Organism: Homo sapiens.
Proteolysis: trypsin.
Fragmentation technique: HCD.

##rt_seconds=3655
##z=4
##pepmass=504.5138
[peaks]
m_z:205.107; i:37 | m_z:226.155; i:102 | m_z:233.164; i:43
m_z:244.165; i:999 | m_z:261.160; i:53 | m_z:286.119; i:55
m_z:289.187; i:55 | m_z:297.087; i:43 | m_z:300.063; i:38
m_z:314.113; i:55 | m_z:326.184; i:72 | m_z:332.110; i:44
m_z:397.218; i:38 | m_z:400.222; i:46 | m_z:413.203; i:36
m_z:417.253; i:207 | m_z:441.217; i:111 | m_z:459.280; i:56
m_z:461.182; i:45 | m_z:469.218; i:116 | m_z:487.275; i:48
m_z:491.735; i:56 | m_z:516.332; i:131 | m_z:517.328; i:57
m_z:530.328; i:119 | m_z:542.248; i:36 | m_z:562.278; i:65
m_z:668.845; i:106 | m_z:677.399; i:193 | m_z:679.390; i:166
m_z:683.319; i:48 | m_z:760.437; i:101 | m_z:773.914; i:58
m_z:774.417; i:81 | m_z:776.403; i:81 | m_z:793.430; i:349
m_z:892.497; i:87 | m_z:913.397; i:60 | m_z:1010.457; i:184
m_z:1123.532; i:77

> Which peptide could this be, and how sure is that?
#1 PSFHPLSDELVNYVNKR [near certain]

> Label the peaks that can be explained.
793.430 -> y6, 417.253 -> y3, 1010.457 -> b9, 679.390 -> y5, 516.332 -> y4, 469.218 -> b4, 441.217 -> b8^2+, 668.845 -> y11^2+, 892.497 -> y7, 776.403 -> y6-NH3, 774.417 -> y13^2+ iso1, 1123.532 -> b10, 562.278 -> b10^2+, 773.914 -> y13^2+, 332.110 -> internal SDE, 397.218 -> y6^2+, 413.203 -> internal PLSD, 542.248 -> internal PLSDE

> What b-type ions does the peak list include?
b4, b8, b9 and b10.

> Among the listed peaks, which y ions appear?
y3, y4, y5, y6, y7, y11 and y13.

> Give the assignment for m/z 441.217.
Identity of m/z 441.217: b8^2+ - the first 8 residues (PSFHPLSD), charge 2+.

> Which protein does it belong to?
Cathepsin B (CTSB, P07858), residues 21 to 37.